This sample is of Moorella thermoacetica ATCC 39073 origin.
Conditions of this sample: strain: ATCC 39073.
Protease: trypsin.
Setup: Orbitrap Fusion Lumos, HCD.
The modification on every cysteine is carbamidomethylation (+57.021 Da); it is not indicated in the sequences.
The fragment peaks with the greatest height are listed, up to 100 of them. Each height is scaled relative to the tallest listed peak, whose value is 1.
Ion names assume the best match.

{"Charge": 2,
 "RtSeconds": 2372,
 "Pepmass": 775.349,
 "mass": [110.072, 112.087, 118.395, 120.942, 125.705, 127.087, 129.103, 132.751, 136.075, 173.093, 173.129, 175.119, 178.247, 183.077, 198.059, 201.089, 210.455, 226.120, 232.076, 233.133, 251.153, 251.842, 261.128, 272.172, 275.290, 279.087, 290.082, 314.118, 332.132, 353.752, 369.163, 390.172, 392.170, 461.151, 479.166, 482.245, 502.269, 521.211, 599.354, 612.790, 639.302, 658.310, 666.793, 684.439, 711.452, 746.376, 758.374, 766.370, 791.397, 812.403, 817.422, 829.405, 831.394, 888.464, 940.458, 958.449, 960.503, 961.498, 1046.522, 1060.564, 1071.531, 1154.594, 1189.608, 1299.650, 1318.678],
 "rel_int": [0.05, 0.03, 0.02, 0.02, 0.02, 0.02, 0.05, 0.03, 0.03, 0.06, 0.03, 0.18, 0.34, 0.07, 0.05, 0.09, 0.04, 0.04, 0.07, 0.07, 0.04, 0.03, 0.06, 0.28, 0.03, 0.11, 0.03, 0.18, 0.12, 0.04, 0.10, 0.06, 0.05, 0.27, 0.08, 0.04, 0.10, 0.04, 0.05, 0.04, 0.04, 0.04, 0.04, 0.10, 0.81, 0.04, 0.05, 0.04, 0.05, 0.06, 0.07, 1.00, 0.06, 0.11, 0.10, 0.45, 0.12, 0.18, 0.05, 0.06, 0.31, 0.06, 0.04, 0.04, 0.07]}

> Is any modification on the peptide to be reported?
Yes, it has oxidation on M4.

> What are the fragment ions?
y1 +R (175.119), y2 +P (272.172), y4 +TE (502.269), y7 +PTE (829.405), y8 +E (958.449), y9 +I (1071.531), b2 +EA (201.089), b3 +M (332.132), b4 +M[+15.9949] (479.166), y11-NH3 2+ (666.793), b2-H2O (183.077), b3-H2O (314.118), b4-H2O (461.151), a2 (173.093), internal M[+15.9949]I-CO (233.133), internal M[+15.9949]I (261.128), internal M[+15.9949]IE (390.172), internal MM[+15.9949]I (392.170), internal MM[+15.9949]IE (521.211), imm(R-NH3) (112.087)

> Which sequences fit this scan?
EAMM[+15.9949]IEPTETEPR, probability 99%

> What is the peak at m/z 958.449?
The m/z 958.449 peak is y8, meaning the last 8 residues (EPTETEPR), charge 1+.

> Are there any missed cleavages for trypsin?
None present.

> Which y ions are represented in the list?
y1, y2, y4, y7, y8 and y9.

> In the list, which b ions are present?
b2, b3 and b4.